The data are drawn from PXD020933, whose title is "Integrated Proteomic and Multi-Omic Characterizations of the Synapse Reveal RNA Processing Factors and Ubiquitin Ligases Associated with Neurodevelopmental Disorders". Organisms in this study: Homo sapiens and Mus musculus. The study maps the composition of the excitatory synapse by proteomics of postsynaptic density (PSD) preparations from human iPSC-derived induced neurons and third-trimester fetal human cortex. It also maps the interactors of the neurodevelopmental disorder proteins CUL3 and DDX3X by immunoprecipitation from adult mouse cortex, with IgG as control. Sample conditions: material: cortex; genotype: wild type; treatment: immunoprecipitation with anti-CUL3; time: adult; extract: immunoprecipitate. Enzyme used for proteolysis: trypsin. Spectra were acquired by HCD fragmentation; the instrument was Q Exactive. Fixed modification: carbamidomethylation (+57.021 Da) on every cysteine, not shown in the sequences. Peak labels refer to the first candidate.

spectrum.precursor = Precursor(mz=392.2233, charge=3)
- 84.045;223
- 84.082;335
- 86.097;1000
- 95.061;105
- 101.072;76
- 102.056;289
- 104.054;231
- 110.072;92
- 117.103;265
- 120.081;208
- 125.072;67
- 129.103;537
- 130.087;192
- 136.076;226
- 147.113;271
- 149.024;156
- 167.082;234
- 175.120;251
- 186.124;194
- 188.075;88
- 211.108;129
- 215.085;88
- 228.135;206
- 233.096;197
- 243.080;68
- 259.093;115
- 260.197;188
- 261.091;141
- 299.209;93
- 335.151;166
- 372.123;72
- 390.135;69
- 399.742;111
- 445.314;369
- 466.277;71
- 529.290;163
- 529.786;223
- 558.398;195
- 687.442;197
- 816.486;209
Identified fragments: Imm-E-H2O at 84.045, Imm-K-NH3 at 84.082, Imm-L/I at 86.097, Imm-Q at 101.072, Imm-E at 102.056, Imm-M at 104.054, y1-H2O at 129.103, y1-NH3 at 130.087, y1 at 147.113, GK internal at 186.124, b2-NH3 at 211.108, b2 at 228.135, ME-CO internal at 233.096, ME-H2O internal at 243.080, EE internal at 259.093, y2 at 260.197, ME internal at 261.091, LGK internal at 299.209, MEE-H2O internal at 372.123, MEE internal at 390.135, y7-H2O(2+) at 399.742, y4 at 445.314, y9-H2O(2+) at 529.290, y9-NH3(2+) at 529.786, y5 at 558.398, y6 at 687.442, y7 at 816.486
Putative IDs: {"VQMEELGKLK": "secure"}
Error: +4.5 ppm; Intensity explained: 75%; Cleavages seen: 7 of 9; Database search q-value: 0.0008; Stretches of unproven order: V1-Q2, G7-K8